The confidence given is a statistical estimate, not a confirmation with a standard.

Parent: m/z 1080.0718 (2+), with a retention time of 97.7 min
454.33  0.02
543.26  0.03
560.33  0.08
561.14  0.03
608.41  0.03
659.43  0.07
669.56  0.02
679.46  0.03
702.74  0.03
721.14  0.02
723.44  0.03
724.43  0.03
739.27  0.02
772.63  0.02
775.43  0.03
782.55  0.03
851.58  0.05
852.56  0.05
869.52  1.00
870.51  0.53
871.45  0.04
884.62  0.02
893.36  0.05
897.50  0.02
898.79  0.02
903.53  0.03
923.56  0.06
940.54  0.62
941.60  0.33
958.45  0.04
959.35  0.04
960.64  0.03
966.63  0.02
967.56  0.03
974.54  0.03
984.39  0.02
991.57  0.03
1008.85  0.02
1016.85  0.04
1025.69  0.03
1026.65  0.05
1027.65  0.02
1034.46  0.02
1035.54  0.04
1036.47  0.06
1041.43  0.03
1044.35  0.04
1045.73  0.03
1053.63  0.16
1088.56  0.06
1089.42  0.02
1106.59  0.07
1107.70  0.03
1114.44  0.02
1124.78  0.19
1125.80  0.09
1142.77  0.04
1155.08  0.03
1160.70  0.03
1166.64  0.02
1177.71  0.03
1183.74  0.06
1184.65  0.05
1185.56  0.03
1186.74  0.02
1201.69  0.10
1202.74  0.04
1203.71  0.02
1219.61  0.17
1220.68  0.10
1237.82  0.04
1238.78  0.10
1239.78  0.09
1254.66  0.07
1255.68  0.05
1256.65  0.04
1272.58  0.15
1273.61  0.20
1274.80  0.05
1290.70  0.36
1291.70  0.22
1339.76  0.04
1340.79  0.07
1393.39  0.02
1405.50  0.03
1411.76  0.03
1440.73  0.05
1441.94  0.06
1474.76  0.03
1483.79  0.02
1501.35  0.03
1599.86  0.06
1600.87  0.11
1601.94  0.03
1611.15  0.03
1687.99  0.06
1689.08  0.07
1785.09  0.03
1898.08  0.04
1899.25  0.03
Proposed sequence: ILSSASC(cam)TTNALAPLVNALDK [99%]
Modified residues: carbamidomethylation on C7; Molecular formula: C92H159N25O32S; Calculated mass: 2158.1304 Da; Cleavages seen: 13 of 20; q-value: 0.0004; Protein: Glyceraldehyde-3-phosphate dehydrogenase (gap, Q602B4); Taxon: Mesomycoplasma hyopneumoniae; Residues whose order the peaks leave open: I1-A5, P14-L15, N17-A18, D20-K21
Ions assigned:
b(5)-H2O+: 454.33
y(5)-NH3+: 543.26
y(5)+: 560.33
y(5)+ isotope: 561.14
y(6)+: 659.43
y(8)-H2O+: 851.58
y(8)-NH3+: 852.56
y(8)+: 869.52
y(8)+ isotope: 870.51
b(9)-H2O+: 903.53
y(9)+: 940.54
y(9)+ isotope: 941.60
b(10)+: 1035.54
y(10)+: 1053.63
b(11)-H2O+: 1088.56
b(11)+: 1106.59
y(11)+: 1124.78
y(11)+ isotope: 1125.80
b(12)-H2O+: 1201.69
b(12)+: 1219.61
b(12)+ isotope: 1220.68
y(12)+: 1238.78
y(12)+ isotope: 1239.78
b(13)-H2O+: 1272.58
b(13)-NH3+: 1273.61
b(13)-NH3+ isotope: 1274.80
b(13)+: 1290.70
b(13)+ isotope: 1291.70
y(13)+: 1339.76
y(14)+: 1440.73
b(15)-NH3+: 1483.79
b(16)+: 1599.86
y(15)+: 1600.87
y(15)+ isotope: 1601.94
y(16)+: 1687.99
y(16)+ isotope: 1689.08
b(18)+: 1785.09
b(19)+: 1898.08
b(19)+ isotope: 1899.25

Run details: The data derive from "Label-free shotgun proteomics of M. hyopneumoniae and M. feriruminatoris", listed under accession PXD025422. Organisms in this study: Mesomycoplasma hyopneumoniae 232 and Mycoplasma feriruminatoris. The peptides result from digestion with trypsin. Run on LTQ Orbitrap Velos, fragmented with CID. Fragments were measured at unit resolution, so match them within 0.5 m/z.